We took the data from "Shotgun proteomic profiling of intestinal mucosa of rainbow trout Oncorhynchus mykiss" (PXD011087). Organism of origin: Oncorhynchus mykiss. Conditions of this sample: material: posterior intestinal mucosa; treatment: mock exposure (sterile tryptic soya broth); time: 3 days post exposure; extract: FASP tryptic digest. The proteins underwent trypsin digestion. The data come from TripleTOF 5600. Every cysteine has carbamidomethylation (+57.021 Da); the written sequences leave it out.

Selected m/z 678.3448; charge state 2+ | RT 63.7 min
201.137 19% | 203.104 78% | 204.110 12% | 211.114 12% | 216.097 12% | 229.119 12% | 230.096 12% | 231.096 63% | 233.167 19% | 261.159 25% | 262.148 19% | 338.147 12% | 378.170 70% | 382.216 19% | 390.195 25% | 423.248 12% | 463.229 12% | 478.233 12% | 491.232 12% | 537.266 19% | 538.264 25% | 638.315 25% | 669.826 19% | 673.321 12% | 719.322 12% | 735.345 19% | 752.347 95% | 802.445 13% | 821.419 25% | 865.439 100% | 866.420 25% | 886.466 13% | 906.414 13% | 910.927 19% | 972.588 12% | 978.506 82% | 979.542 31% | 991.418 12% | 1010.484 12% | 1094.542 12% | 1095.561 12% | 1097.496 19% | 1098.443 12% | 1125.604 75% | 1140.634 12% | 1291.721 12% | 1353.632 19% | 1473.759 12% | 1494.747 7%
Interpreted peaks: 390.195: y3 +QDK, 537.266: y4 +F, 638.315: y5 +T, 752.347: y6 +N, 865.439: y7 +L, 978.506: y8 +L, 1125.604: y9 +F, 231.096: b2 +TE, 378.170: b3 +F, 1094.542: b9, 735.345: y6-NH3, 203.104: a2, 669.826: p-NH3^2, 216.097: int(NT), 261.159: int(FL)
First choice: TEFLLNTFQDK, 0.99
Mods: none
Molecular formula: C62H94N14O20
Monoisotopic mass: 1354.6769 Da
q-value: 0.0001
Neutral mass: 1354.675 Da